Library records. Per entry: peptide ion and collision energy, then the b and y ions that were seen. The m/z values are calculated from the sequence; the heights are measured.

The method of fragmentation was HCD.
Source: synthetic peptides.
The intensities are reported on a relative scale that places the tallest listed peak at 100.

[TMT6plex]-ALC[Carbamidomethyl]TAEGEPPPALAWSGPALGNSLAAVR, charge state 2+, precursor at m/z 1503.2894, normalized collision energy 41
{175.119, 24%} "y1+"
{274.187, 4%} "y2+"
{301.207, 100%} "b1+"
{345.224, 5%} "y3+"
{414.291, 63%} "b2+"
{416.262, 8%} "y4+"
{529.346, 7%} "y5+"
{574.322, 58%} "b3+"
{616.378, 7%} "y6+"
{675.370, 47%} "b4+"
{730.421, 4%} "y7+"
{746.407, 32%} "b5+"
{787.442, 11%} "y8+"
{875.449, 38%} "b6+"
{900.526, 5%} "y9+"
{924.510, 4%} "y19++"
{932.471, 37%} "b7+"
{971.563, 3%} "y10+"
{1061.513, 28%} "b8+"
{1068.616, 10%} "y11+"
{1125.637, 12%} "y12+"
{1158.566, 5%} "b9+"
{1212.670, 14%} "y13+"
{1398.749, 8%} "y14+"
{1469.786, 8%} "y15+"
{1582.870, 3%} "y16+"
{1653.907, 2%} "y17+"
{1750.960, 3%} "y18+"
{1848.013, 2%} "y19+"
{1945.065, 3%} "y20+"

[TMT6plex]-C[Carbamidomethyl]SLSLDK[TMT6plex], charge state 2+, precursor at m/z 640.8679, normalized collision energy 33
{376.276, 100%} "y1+"
{390.201, 30%} "b1+"
{477.233, 17%} "b2+"
{491.303, 18%} "y2+"
{590.317, 17%} "b3+"
{604.387, 13%} "y3+"
{677.349, 14%} "b4+"
{691.419, 22%} "y4+"
{790.433, 8%} "b5+"
{804.503, 9%} "y5+"
{891.535, 22%} "y6+"
{905.460, 55%} "b6+"

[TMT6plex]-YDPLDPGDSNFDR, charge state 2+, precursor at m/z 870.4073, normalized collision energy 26
{175.119, 11%} "y1+"
{393.234, 6%} "b1+"
{508.260, 53%} "b2+"
{638.289, 19%} "y5+"
{718.397, 3%} "b4+"
{833.424, 87%} "b5+"
{907.390, 100%} "y8+"
{1022.417, 1%} "y9+"
{1102.525, 9%} "b8+"
{1232.554, 28%} "y11+"
{1347.581, 3%} "y12+"
{1565.696, 4%} "b12+"